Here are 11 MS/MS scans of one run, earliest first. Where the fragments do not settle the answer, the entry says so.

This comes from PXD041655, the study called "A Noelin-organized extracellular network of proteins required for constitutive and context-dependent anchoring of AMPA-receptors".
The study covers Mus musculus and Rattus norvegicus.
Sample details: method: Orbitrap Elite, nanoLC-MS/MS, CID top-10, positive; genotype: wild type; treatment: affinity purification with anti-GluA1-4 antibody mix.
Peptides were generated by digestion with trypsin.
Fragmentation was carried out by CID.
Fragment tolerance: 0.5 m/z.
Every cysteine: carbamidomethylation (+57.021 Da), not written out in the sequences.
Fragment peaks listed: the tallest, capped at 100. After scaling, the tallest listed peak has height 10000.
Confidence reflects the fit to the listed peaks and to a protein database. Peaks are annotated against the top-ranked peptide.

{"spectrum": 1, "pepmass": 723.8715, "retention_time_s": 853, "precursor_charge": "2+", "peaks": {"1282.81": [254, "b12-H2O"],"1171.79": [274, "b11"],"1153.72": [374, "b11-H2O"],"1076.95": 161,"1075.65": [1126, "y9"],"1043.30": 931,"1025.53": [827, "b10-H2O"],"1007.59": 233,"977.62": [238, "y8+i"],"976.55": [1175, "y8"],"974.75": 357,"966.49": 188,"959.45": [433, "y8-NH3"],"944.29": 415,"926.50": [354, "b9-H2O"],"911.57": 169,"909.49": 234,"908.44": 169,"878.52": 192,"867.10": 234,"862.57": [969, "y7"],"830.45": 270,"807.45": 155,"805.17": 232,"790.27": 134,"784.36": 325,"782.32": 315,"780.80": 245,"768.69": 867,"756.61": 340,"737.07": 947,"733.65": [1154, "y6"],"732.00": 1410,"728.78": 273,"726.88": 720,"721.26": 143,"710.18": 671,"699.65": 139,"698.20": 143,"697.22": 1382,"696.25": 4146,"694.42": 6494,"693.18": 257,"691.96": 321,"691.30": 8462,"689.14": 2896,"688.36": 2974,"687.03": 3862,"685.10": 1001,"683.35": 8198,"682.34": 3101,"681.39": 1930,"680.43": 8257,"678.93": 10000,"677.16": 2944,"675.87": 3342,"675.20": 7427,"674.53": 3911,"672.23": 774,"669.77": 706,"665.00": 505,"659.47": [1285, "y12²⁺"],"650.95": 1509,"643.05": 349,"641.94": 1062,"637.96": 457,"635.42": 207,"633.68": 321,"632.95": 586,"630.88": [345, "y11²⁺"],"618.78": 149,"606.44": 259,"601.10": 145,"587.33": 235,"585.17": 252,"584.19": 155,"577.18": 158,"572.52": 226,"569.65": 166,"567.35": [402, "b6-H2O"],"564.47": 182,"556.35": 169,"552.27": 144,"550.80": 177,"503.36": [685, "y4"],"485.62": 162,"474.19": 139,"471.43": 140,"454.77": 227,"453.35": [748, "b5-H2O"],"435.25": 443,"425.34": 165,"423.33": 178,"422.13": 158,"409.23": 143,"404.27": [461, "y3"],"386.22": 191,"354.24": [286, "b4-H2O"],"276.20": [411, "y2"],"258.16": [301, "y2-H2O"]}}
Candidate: EGGKVNETEVKEK [probable]
Mass error: -5.3 ppm
Precursor neutral mass: 1445.728 Da

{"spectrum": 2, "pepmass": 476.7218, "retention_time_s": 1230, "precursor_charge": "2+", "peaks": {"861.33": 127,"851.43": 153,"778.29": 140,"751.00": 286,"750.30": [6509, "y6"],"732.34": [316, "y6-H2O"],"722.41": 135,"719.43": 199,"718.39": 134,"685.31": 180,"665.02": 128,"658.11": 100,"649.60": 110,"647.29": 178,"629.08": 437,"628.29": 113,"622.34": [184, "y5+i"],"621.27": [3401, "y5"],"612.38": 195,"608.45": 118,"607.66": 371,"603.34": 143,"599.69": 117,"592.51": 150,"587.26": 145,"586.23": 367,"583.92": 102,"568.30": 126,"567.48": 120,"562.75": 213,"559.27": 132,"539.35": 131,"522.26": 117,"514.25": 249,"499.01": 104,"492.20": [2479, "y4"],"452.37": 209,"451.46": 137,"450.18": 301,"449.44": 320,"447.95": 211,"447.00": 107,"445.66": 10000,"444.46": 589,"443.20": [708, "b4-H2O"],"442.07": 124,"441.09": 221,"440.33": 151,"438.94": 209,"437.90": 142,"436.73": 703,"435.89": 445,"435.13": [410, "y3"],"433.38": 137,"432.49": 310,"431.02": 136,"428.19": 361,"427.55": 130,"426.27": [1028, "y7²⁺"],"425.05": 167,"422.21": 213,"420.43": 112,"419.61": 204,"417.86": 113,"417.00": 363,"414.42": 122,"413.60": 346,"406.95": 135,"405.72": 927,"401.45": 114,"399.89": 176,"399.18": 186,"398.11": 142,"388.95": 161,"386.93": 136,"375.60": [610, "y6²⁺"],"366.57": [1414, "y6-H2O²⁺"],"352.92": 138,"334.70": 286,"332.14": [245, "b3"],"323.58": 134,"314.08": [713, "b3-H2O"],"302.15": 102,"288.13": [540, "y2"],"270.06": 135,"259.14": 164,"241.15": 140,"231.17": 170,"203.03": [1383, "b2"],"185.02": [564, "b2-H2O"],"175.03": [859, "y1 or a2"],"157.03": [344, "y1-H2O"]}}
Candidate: TTEEGM(+15.99)IR [secure]
Mass error: -4.3 ppm
Precursor neutral mass: 951.429 Da

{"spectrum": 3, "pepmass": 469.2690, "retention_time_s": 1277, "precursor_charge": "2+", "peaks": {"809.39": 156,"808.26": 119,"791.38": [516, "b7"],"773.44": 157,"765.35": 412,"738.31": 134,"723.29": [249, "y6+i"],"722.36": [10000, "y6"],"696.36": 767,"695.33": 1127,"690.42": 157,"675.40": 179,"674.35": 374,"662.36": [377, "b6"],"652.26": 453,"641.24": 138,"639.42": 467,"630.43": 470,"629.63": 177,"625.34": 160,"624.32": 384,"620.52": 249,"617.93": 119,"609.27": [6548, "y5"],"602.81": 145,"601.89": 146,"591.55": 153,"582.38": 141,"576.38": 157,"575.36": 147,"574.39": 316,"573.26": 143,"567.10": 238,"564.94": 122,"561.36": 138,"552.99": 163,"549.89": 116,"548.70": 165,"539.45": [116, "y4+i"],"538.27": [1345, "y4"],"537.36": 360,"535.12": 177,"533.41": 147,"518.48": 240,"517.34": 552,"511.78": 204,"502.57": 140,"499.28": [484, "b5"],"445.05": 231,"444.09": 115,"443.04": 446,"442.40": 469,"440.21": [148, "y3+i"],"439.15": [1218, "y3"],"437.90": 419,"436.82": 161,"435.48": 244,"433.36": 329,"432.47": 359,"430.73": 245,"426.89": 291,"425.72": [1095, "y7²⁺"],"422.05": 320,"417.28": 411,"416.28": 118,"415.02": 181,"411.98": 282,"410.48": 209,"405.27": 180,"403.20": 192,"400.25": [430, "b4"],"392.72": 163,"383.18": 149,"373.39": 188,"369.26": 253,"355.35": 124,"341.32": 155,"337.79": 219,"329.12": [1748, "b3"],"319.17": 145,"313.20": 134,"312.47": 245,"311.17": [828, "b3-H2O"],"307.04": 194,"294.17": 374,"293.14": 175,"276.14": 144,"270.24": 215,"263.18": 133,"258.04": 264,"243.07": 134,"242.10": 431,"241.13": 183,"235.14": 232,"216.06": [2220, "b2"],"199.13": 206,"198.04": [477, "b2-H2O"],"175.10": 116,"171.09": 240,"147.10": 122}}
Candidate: SKIAVYEK [secure]
Mass error: -4.9 ppm
Precursor neutral mass: 936.523 Da

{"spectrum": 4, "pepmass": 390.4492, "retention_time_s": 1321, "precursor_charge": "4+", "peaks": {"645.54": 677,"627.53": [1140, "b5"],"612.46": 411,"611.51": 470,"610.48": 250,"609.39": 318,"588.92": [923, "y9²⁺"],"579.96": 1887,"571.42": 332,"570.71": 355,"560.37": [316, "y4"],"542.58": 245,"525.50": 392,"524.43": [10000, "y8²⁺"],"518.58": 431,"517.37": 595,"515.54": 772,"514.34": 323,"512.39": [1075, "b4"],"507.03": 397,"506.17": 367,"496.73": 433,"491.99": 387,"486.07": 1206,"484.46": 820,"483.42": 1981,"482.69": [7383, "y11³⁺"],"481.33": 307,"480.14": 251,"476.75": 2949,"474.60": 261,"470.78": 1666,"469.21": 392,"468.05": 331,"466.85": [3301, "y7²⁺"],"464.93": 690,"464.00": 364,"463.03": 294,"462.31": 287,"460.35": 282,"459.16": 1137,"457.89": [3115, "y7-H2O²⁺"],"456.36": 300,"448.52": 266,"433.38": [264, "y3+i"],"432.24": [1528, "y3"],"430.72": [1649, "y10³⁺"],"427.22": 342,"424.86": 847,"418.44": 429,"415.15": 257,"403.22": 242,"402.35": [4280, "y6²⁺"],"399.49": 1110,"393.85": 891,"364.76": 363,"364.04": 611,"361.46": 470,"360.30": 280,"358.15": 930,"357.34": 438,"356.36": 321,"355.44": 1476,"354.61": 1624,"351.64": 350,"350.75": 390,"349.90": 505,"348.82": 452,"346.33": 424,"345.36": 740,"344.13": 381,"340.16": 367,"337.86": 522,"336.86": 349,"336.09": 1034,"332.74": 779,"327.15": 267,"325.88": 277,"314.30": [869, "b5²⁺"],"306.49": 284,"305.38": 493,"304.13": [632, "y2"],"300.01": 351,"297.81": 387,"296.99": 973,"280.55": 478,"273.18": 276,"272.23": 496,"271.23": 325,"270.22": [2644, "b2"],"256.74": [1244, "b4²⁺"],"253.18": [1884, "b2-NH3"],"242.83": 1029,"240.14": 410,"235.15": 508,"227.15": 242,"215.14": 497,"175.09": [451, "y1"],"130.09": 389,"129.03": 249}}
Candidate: LRLEDENEKQER [secure]
Mass error: -4.5 ppm
Precursor neutral mass: 1557.768 Da

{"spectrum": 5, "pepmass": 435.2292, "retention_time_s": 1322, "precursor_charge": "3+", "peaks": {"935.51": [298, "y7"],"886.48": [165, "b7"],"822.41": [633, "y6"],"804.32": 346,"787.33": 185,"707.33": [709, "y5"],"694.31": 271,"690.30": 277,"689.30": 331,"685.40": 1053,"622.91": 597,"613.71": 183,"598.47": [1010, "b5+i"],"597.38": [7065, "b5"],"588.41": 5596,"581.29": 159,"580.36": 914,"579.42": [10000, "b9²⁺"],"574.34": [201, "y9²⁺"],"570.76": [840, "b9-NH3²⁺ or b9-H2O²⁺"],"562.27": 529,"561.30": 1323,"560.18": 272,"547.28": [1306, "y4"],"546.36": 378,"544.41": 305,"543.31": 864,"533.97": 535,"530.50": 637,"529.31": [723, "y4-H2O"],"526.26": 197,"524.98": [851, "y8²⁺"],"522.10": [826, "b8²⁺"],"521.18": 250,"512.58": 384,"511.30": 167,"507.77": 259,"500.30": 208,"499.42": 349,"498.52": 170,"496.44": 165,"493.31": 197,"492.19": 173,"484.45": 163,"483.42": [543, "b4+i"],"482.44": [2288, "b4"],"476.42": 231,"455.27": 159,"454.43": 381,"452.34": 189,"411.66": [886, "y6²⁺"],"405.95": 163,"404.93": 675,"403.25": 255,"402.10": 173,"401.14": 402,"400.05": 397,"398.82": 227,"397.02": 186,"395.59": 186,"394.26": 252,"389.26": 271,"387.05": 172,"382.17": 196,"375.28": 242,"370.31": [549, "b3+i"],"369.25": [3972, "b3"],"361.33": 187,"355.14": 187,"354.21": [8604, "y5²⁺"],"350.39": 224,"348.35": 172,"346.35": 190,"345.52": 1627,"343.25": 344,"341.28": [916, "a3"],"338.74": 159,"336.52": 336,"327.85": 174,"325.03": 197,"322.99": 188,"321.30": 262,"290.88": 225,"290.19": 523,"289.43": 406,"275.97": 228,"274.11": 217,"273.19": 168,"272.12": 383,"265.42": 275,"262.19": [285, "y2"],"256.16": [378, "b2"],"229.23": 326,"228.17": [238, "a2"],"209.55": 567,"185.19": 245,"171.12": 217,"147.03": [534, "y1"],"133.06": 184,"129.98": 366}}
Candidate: RVILDCERDK [secure]
Mass error: -4.3 ppm
Precursor neutral mass: 1302.666 Da

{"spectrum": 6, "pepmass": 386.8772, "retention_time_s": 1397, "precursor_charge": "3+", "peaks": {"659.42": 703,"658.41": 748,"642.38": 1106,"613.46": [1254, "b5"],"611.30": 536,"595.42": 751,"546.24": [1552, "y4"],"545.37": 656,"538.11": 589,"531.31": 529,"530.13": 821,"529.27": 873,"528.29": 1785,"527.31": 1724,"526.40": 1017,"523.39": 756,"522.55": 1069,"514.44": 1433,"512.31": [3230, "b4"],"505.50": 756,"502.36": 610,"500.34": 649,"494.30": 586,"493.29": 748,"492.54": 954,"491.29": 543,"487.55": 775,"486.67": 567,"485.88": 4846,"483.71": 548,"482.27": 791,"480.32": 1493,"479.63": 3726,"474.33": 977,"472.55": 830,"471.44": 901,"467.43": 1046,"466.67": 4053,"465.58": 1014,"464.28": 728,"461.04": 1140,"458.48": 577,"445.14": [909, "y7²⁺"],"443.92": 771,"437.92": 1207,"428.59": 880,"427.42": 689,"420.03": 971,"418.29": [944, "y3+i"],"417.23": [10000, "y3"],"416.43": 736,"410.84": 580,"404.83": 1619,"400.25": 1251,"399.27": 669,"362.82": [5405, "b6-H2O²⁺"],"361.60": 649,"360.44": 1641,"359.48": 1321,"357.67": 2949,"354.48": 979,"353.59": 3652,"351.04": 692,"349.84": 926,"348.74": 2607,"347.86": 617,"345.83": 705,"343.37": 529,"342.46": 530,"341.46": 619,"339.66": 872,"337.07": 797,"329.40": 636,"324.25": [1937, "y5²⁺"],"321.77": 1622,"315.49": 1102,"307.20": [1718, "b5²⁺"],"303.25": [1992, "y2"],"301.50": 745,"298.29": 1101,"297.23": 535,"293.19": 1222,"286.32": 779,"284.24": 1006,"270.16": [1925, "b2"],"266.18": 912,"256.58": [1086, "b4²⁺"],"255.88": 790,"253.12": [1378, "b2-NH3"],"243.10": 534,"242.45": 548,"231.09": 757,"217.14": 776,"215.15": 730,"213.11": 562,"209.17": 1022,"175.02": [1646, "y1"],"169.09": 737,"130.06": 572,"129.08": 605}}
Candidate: LRLETENQR [secure]
Mass error: -4.8 ppm
Precursor neutral mass: 1157.610 Da

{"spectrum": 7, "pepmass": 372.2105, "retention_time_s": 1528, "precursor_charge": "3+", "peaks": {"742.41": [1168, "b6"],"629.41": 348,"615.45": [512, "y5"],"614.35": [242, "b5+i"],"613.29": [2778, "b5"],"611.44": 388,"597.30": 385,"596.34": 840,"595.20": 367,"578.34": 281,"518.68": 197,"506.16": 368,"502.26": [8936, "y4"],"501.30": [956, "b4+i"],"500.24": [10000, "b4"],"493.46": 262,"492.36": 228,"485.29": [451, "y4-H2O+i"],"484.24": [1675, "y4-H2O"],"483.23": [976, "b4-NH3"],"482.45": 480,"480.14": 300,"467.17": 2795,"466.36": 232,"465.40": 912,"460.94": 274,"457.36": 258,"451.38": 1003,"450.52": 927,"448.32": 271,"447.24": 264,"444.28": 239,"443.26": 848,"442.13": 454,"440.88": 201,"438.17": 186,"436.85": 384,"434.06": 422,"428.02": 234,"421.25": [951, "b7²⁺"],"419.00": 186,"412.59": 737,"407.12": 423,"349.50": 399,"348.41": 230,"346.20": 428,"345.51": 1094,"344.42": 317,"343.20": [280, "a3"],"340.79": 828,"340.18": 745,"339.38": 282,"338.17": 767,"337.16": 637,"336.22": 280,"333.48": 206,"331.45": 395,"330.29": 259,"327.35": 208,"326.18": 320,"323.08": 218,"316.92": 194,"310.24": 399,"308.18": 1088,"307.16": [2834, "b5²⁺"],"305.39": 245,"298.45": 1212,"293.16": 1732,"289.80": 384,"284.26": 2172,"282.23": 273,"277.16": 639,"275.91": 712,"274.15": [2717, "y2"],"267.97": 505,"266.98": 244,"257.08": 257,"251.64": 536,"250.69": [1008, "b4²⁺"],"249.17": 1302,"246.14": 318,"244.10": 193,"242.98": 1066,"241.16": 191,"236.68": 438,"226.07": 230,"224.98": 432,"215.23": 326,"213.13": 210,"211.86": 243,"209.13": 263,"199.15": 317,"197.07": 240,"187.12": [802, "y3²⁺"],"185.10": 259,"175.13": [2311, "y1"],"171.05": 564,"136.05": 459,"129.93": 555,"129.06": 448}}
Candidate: KNQELEVVR [secure]
Mass error: -4.1 ppm
Precursor neutral mass: 1113.610 Da

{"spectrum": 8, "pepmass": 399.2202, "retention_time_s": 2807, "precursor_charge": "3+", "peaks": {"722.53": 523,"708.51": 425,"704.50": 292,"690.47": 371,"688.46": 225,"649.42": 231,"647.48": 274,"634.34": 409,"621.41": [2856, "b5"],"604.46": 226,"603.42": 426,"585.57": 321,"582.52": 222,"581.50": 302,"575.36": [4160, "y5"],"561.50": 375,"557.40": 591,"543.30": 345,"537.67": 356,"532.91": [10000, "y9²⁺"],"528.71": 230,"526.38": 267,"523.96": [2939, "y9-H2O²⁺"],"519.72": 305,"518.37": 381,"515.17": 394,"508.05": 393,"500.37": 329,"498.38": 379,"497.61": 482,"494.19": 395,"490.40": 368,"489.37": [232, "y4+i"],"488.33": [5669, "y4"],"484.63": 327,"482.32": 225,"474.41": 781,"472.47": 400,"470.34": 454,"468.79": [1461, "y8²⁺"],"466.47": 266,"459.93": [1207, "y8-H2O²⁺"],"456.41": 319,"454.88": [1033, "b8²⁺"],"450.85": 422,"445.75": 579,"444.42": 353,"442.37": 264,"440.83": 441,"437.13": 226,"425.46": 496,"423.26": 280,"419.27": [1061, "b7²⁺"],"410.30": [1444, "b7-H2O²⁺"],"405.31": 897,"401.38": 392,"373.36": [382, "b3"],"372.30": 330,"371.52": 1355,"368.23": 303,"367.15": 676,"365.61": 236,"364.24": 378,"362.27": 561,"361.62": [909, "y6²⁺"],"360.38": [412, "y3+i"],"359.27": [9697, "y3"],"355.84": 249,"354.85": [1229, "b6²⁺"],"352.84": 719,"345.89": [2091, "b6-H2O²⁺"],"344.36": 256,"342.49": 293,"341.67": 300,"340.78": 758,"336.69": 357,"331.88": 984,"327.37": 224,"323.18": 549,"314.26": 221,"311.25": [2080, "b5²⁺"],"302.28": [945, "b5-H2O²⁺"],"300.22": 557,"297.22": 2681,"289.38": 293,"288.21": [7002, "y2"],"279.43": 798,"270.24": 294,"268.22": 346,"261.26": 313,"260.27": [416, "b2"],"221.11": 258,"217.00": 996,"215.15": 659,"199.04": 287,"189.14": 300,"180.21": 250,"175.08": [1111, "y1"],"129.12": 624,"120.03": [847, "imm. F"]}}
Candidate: MKLTFSEAIR [secure]
Mass error: -3.6 ppm
Precursor neutral mass: 1194.639 Da

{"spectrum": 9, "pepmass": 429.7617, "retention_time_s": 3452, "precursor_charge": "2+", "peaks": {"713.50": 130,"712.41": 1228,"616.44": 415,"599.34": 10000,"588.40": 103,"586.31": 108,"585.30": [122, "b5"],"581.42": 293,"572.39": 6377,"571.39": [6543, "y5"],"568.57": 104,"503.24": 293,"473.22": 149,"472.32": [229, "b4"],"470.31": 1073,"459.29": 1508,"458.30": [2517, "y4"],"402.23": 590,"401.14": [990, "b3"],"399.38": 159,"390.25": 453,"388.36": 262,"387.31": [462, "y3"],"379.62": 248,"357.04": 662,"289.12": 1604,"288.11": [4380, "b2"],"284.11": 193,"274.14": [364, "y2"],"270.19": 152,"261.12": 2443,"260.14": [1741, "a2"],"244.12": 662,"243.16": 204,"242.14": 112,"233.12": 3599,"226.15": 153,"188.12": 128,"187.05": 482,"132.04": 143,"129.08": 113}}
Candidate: TWLALVR [favoured]
Precursor neutral mass: 857.509 Da

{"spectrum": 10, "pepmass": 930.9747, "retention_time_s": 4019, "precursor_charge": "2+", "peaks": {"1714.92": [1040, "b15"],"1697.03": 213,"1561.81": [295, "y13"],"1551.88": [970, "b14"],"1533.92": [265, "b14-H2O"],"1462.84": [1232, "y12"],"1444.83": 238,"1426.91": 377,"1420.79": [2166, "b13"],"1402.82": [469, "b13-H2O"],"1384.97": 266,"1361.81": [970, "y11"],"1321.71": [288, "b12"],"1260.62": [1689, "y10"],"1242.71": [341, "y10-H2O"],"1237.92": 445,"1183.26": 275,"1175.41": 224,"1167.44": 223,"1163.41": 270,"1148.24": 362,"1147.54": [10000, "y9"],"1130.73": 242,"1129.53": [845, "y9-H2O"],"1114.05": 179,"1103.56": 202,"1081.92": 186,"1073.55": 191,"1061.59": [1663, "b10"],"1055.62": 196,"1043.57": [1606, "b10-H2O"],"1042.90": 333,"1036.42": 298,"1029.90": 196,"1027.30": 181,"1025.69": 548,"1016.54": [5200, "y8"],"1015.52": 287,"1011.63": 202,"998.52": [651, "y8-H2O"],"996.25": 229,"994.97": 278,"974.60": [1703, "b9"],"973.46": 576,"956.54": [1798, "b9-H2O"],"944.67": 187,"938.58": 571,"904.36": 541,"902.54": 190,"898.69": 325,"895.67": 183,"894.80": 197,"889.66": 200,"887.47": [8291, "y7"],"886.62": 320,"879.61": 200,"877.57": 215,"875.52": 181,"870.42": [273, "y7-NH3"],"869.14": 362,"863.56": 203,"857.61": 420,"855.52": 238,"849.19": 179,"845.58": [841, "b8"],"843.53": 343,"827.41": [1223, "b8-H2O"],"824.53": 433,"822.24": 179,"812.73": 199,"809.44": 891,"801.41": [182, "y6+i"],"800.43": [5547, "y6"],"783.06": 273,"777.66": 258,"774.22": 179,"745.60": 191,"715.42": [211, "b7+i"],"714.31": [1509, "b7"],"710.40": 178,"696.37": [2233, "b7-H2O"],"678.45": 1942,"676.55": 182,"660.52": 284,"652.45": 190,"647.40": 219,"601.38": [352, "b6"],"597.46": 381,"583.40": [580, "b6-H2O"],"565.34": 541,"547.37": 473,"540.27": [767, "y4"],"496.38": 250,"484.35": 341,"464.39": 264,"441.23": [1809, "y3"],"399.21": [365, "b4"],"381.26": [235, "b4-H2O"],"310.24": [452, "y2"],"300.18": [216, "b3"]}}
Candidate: TVVVTTIMESPYVMYK [secure]
Mass error: -3.5 ppm
Precursor neutral mass: 1859.935 Da

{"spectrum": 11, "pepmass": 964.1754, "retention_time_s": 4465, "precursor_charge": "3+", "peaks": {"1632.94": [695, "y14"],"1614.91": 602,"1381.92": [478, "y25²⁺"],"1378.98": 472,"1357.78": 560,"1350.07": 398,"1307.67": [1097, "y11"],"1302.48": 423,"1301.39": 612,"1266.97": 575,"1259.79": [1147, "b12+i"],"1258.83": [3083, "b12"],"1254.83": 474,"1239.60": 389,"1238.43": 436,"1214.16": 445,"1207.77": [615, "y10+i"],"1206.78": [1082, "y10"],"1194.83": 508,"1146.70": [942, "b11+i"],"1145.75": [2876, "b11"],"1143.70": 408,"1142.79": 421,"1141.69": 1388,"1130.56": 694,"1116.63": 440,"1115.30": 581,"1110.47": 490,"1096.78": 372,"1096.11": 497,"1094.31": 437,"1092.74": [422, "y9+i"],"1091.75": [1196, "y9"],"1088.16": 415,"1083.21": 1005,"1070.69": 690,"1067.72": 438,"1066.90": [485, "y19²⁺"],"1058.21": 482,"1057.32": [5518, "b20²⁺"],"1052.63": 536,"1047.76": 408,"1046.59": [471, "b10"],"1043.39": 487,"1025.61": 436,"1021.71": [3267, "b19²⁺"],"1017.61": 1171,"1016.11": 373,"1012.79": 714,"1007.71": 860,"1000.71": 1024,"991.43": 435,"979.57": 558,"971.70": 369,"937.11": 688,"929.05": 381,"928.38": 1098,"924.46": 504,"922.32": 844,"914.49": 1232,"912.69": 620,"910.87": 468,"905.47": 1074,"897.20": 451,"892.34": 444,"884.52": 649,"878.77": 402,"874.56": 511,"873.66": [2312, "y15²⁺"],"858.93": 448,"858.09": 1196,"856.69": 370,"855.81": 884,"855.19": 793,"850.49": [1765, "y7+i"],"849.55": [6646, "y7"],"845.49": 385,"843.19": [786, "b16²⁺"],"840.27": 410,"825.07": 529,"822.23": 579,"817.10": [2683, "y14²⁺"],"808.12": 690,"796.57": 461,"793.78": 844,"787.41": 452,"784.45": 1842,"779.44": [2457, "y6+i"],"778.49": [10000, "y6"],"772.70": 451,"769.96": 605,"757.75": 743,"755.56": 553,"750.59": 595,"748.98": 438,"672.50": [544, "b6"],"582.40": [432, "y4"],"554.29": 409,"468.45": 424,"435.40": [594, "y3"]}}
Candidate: KDPAFLSSEAVLPDLTDELAPVFFLR [secure]
Mass error: -4.2 ppm
Precursor neutral mass: 2889.504 Da